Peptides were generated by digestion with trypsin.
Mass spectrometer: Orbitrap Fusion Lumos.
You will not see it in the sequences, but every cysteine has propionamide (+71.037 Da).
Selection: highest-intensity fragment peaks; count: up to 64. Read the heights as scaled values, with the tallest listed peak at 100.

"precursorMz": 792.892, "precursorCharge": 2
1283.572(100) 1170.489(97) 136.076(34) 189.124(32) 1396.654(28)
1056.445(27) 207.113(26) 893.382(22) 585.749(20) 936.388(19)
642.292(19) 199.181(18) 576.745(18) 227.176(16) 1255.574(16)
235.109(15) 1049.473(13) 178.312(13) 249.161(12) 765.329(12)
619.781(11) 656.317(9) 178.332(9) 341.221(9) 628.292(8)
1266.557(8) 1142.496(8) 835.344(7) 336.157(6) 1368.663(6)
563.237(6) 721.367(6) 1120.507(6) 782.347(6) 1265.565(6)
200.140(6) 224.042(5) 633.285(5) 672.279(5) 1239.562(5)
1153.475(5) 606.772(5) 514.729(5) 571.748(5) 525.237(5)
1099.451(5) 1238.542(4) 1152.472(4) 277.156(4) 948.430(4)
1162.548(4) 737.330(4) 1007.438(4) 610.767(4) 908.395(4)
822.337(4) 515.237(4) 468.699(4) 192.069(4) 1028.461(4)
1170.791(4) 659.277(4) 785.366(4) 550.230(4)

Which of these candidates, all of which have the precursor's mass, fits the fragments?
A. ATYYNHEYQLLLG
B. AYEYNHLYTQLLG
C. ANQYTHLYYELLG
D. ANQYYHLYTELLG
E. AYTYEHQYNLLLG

AYTYEHQYNLLLG, option E.

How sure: very strong
Fragment ions: 136.076: imm(Y) | 189.124: y2 | 199.181: int LL-CO | 207.113: a2 | 227.176: int LL | 235.109: b2 | 336.157: b3 | 341.221: int NLL | 576.745: b9-H2O++ | 585.749: b9++ | 633.285: b10-H2O++ | 642.292: b10++ | 737.330: a6 | 765.329: b6 | 893.382: b7 | 1056.445: b8 | 1142.496: a9 | 1152.472: b9-H2O | 1153.475: b9-H2O 13C | 1170.489: b9 | 1255.574: a10 | 1265.565: b10-H2O | 1266.557: b10-NH3 | 1283.572: b10 | 1368.663: a11 | 1396.654: b11